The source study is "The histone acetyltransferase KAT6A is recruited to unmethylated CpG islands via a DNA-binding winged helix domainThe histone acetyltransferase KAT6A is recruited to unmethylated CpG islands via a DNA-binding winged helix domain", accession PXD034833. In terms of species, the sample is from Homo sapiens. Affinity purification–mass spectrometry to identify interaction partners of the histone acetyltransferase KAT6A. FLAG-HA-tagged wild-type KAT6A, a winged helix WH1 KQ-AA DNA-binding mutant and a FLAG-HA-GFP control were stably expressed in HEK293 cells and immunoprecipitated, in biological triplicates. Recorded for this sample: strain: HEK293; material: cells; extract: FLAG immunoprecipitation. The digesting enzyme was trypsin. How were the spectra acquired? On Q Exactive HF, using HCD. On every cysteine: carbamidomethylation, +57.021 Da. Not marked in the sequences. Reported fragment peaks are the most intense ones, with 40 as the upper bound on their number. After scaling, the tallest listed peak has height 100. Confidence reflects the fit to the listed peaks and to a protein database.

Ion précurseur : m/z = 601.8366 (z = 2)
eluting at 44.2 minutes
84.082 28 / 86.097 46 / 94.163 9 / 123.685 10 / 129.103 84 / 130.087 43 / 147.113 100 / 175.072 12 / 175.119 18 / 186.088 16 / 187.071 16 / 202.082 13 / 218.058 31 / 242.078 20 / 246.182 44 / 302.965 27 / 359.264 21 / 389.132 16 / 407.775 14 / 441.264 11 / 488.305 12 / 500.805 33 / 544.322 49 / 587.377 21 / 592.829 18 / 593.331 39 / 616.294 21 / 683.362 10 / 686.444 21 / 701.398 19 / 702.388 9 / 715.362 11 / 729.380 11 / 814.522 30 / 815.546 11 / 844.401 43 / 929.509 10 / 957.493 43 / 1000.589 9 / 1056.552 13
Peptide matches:
- DSGEKVVEIVK (confident)
Modified residues: none; Formula: C52H91N13O19; Error: +2.7 ppm; Cleavages seen: 9 of 10; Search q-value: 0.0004; Species: Homo sapiens; Order not shown by the fragments: G3-E4
Ion assignments: y1 = 147.11; y2 = 246.18; y3 = 359.26; y4 = 488.31; y5 = 587.38; y6 = 686.44; y7++ = 407.78; y9 = 1000.59; y9++ = 500.81; y10++ = 544.32; b4 = 389.13; b6 = 616.29; b7 = 715.36; b8 = 844.40; b9 = 957.49; b10 = 1056.55; y1-H2O = 129.10; y1-NH3 = 130.09; b3-H2O = 242.08; a2 = 175.07; precursor-H2O++ = 592.83; precursor-NH3++ = 593.33; internal-GE = 187.07; imm(K-NH3) = 84.08; imm(L/I) = 86.10